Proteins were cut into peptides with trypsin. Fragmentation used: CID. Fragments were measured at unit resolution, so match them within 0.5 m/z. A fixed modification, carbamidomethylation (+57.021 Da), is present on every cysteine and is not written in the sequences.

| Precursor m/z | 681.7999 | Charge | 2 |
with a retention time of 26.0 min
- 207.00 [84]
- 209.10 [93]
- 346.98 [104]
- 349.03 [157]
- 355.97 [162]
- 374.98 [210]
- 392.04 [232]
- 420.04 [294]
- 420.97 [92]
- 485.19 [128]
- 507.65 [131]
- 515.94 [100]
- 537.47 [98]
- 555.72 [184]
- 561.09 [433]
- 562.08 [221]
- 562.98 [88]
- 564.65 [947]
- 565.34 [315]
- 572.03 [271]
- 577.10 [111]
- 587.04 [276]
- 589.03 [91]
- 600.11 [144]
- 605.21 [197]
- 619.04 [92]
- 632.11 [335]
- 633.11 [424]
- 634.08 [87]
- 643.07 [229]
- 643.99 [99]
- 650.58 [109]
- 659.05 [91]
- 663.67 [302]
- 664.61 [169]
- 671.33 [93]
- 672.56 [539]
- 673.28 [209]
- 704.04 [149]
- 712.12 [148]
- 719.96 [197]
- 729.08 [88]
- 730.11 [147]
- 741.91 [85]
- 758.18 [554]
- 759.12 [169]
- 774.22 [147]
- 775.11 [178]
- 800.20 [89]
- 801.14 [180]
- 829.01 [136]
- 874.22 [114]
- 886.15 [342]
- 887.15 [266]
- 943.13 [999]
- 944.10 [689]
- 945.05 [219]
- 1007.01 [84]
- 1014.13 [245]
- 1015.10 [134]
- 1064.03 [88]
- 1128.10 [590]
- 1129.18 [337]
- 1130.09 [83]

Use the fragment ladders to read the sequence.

The precursor's neutral mass is 1361.585 Da, given m/z 681.7999 and charge 2+.

y series from the C-terminal end, starting value H2O + H+ (19.018):
y 355.97: +336.95 = unidentified residues
y 485.19: +129.22 = E
y 572.03: +86.84 = S
y 643.07: +71.04 = A
y 758.18: +115.11 = D
y 829.01: +70.83 = A
y 886.15: +57.14 = G
y 943.13: +56.98 = G
y 1014.13: +71.00 = A
y 1128.10: +113.97 = a gap consistent with N, or G + G
Between the last y ion and the whole peptide (MH+): 234.49 = a gap (could be A + Y, or F + S, or H + P, or M(+15.99) + S, in either order)

Reading the b ions from the N-terminus, with a proton (1.007) as the start:
b 349.03: +348.02 = unidentified residues
b 420.04: +71.01 = A
b 605.21: +185.17 = a gap (could be A + N, or G + K/Q, in either order)
b 719.96: +114.75 = D
b 1007.01: +287.05 = a gap (could be M + R, or T + W, in either order)
Taking water and the last b ion from MH+ leaves 337.57 = unidentified residues

Together the steps give <gap 234.49><gap 113.97>AGGADASE<gap 336.95>, with each open stretch written as its mass.

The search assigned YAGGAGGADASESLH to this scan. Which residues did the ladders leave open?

234.49: YA, 234.100 by calculation
113.97: GG, 114.043 by calculation
336.95: SLH, 337.175 by calculation
Peptide mass: 1361.585 Da (calculated).

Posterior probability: 99%
Assignments:
a2+ 207.00
b4+ 349.03
y3+ 355.97
a5+ 392.04
b5+ 420.04
b5+ 13C 420.97
y4+ 485.19
y11++ 507.65
b7-H2O+ 515.94
y13++ 564.65
y5+ 572.03
b8-H2O+ 587.04
y14++ 600.11
b8+ 605.21
y6+ 643.07
y6+ 13C 643.99
precursor-H2O++ 672.56
b9+ 719.96
y7+ 758.18
y7+ 13C 759.12
y8+ 829.01
y9+ 886.15
y10+ 943.13
y10+ 13C 944.10
b12+ 1007.01
y11+ 1014.13
y11+ 13C 1015.10
y13+ 1128.10
y13+ 13C 1129.18